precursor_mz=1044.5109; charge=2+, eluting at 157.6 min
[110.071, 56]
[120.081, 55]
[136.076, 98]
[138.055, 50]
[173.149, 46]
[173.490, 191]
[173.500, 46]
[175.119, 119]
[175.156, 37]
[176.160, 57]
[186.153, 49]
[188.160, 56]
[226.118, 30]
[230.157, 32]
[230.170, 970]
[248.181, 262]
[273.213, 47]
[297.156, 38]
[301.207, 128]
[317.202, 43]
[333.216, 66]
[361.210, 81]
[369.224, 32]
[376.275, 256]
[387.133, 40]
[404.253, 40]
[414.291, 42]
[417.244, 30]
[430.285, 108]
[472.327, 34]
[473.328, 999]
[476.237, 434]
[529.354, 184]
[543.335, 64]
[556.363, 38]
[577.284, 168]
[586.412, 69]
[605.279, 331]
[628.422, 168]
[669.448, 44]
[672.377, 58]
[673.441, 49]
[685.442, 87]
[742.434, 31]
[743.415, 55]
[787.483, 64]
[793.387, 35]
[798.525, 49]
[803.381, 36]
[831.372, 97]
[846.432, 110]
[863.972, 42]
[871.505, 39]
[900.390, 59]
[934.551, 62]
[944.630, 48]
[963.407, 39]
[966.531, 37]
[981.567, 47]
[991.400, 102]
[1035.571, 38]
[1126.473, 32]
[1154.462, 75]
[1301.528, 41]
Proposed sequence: [TMT6plex]-MDEPEC[Carbamidomethyl]YFNSLPK[TMT6plex] (prob. 0.99)
Chemical formula: C87[13C]8H144N18[15N]2O28S2
Cleavages seen: 11 of 12
Observed mass: 2087.007 Da
Order taken from the database: P4-E5
What each peak is: {"120.081": "immonium F", "136.076": "immonium Y", "230.170": "tag ion", "333.216": "a1", "361.210": "b1", "376.275": "y1", "387.133": "internal-PEC[Carbamidomethyl]", "473.328": "y2", "476.237": "b2", "577.284": "a3", "586.412": "y3", "605.279": "b3", "673.441": "y4", "787.483": "y5", "803.381": "a5", "831.372": "b5", "934.551": "y6", "963.407": "a6", "991.400": "b6", "1126.473": "a7", "1154.462": "b7", "1301.528": "b8"}

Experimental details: The material is from Sus scrofa domesticus. The sample: strain: Large White; material: myocardial tissue. The proteins had been digested by trypsin. Spectra were acquired by HCD fragmentation; the instrument was Orbitrap Fusion.